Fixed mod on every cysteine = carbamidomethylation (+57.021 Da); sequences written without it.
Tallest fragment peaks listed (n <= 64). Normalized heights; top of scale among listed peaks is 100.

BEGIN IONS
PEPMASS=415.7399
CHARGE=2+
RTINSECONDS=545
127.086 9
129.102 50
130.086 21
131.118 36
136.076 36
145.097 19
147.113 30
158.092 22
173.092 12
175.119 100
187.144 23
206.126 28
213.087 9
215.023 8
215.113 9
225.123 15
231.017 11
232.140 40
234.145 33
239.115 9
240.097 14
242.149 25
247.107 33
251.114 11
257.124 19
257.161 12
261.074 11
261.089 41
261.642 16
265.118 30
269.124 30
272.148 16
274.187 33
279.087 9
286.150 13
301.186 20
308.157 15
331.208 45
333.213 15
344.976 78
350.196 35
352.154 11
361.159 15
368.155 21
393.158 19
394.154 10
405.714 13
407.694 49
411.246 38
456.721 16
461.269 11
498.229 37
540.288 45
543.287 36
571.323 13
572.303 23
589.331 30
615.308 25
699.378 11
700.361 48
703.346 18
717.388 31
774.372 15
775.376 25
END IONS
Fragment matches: 147.113 (y1 +K); 234.145 (y2 +S); 333.213 (y3 +V); 461.269 (y4 +Q); 589.331 (y5 +Q); 717.388 (y6 +Q); 242.149 (b2 +IQ); 129.102 (y1-18); 130.086 (y1-17); 571.323 (y5-18); 572.303 (y5-17); 699.378 (y6-18); 700.361 (y6-17); 350.196 (y6-18(2+)); 225.123 (b2-17)
Candidate peptides:
* IQQQVSK (high, 99%)
Chemical formula: C35H63N11O12; Intensity explained: 24%; Cleavages seen: 6 of 6; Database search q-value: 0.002; Organism: Homo sapiens; Observed mass: 829.465 Da; Residues the ladder does not order: none

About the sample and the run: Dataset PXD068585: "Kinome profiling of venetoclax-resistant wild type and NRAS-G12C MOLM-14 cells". The sample derives from Homo sapiens. Sample details: strain: MOLM-14; material: cells; genotype: NRAS G12C; extract: multiplexed kinase inhibitor bead enrichment. Enzymatic digestion was performed using trypsin. The fragmentation method was HCD, and the measurements were made on Q Exactive HF.